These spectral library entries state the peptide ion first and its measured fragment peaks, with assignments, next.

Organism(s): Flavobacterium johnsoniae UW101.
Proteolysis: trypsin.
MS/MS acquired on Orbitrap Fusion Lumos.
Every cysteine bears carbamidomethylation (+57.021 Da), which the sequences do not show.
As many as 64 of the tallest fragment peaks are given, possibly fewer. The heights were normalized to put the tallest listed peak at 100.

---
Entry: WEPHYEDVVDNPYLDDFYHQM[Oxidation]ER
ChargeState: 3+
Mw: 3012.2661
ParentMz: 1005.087
Mz: [1784.921, 1630.662, 1566.684, 1565.689, 1468.636, 1385.572, 1384.569, 1369.578, 1315.196, 1305.577, 1270.524, 1256.491, 1232.151, 1192.495, 1183.628, 1141.471, 1077.470, 1069.448, 1061.469, 1060.439, 1057.440, 1056.437, 1048.049, 1026.443, 962.442, 955.410, 952.552, 944.396, 892.967, 879.381, 858.362, 840.390, 815.371, 783.852, 741.318, 716.312, 713.314, 688.298, 652.314, 642.249, 624.236, 579.252, 515.256, 499.223, 489.232, 451.195, 436.329, 408.138, 374.205, 329.144, 313.117, 304.159, 301.128, 261.122, 235.118, 233.127, 216.100, 211.143, 207.123, 187.143, 178.209, 175.118, 166.060, 159.090]
intensity: [15.0, 13.1, 33.0, 29.7, 23.8, 26.1, 21.2, 34.7, 11.8, 63.7, 16.0, 33.0, 11.8, 77.9, 12.5, 15.5, 48.0, 48.5, 11.7, 15.7, 17.8, 12.9, 13.4, 16.7, 54.0, 41.6, 16.4, 15.1, 25.0, 15.6, 13.2, 20.2, 50.5, 15.5, 25.4, 36.3, 17.4, 14.3, 40.9, 43.7, 12.3, 26.4, 16.7, 11.8, 16.0, 14.8, 11.6, 15.4, 21.1, 13.4, 12.9, 14.3, 21.9, 49.0, 100.0, 59.3, 13.2, 13.9, 24.9, 18.3, 18.7, 38.1, 21.1, 18.1]
ion: [null, null, "y12-CH4SO+ isotope", "y12-CH4SO+", "y11-CH4SO+", "b11+ isotope", "b11+", "y10+", null, "y10-CH4SO+", "b10+", "y9+", null, "y9-CH4SO+", null, "y8+", "y17-H2O++", null, null, null, null, "b8+", null, "y7+", "y7-CH4SO+", null, null, null, null, "y6+", null, null, "y6-CH4SO+", null, "b12++", "y5+", null, null, "y5-CH4SO+", "int(PHYED)", null, "y4+", "y4-CH4SO+", null, "int(PYLD)", "y3+", null, "int(YED)", "int(PYL)", "int(VDN)", null, "y2+", null, null, null, null, null, null, null, null, null, "y1+", null, "immonium W"]
Estimated confidence: 99%

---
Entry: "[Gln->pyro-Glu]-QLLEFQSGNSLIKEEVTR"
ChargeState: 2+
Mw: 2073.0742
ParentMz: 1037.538
Mz: [1737.870, 1736.857, 1607.823, 1590.801, 1572.789, 1460.757, 1443.735, 1442.749, 1426.710, 1425.723, 1332.700, 1315.678, 1314.694, 1245.669, 1228.643, 1188.650, 1171.623, 1087.500, 1074.608, 1034.460, 1033.453, 1029.026, 987.576, 874.493, 829.410, 804.418, 786.899, 761.410, 744.386, 722.375, 721.880, 713.366, 666.856, 633.316, 614.314, 552.240, 504.275, 486.258, 467.247, 457.166, 441.206, 439.253, 439.155, 405.174, 390.200, 387.163, 375.233, 346.135, 344.194, 338.206, 328.125, 310.211, 276.165, 276.133, 259.138, 259.105, 249.122, 243.133, 231.112, 216.096, 215.137, 197.127, 175.118, 165.101]
intensity: [5.2, 3.5, 19.6, 4.7, 4.0, 37.6, 22.9, 7.5, 6.8, 3.7, 100.0, 20.9, 7.9, 52.6, 8.2, 16.5, 4.3, 3.3, 28.3, 3.6, 3.3, 3.4, 21.1, 40.7, 5.0, 7.9, 4.0, 64.6, 4.6, 10.1, 3.6, 3.5, 9.6, 35.1, 10.2, 3.3, 30.8, 3.2, 48.9, 4.7, 4.8, 5.6, 4.5, 3.9, 6.0, 7.0, 19.3, 3.6, 4.2, 67.9, 3.4, 16.3, 10.7, 14.4, 4.5, 10.9, 8.5, 66.7, 8.9, 3.3, 3.6, 3.6, 14.2, 6.3]
ion: ["y15+ isotope", "y15+", "y14+", "y14-NH3+", null, "y13+", "y13-NH3+", "y13-H2O+", null, null, "y12+", "y12-NH3+", "y12-H2O+", "y11+", "y11-NH3+", "y10+", "y10-NH3+", "b10+", "y9+", null, null, "p-NH3++", "y8+", "y7+", "b7+", "y14++", null, "y6+", "y6-NH3+", "y13-NH3++", "y13-H2O++", null, "y12++", "y5+", "b5+", null, "y4+", null, "b4+", null, null, "a4+", null, "int(EFQ)", "int(LEF)", "int(EFQ-H2O)", "y3+", "int(SGNS)", null, "b3+", null, "a3+", "y2+", "int(FQ)", "y2-NH3+", null, null, "int(LE)", null, "int(QS)", "int(LE-CO)", "a2+", "y1+", null]
Estimated confidence: 99%